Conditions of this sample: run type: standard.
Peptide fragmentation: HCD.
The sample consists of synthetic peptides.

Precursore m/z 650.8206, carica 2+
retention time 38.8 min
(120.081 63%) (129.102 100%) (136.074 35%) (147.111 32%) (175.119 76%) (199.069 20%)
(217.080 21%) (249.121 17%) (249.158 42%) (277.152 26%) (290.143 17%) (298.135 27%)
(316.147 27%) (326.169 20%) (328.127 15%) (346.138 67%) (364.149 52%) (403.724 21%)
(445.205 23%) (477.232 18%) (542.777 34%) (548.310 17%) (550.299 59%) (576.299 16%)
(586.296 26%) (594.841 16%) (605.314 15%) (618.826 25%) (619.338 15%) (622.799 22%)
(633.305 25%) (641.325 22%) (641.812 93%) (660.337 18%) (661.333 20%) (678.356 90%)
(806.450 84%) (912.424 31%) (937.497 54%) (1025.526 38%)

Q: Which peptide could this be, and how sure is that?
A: ESFMKQFIDR
Confidence: 99%

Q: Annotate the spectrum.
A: y1 +R (175.119); y2 +D (290.143); y4 +FI (550.299); y5 +Q (678.356); y6 +K (806.450); y6++ (403.724); y7 +M (937.497); y8++ +F (542.777); y9++ +S (586.296); b2 +ES (217.080); b3 +F (364.149); y5-H2O (660.337); y5-NH3 (661.333); b2-H2O (199.069); b3-H2O (346.138); p-H2O++ (641.812); F immonium (120.081)

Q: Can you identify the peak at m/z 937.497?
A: The ion y7 gives the peak at m/z 937.497; it corresponds to the last 7 residues (MKQFIDR), charge 1+.

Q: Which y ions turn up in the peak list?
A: y1, y2, y4, y5, y6, y7, y8 and y9.

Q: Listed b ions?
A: b2 and b3.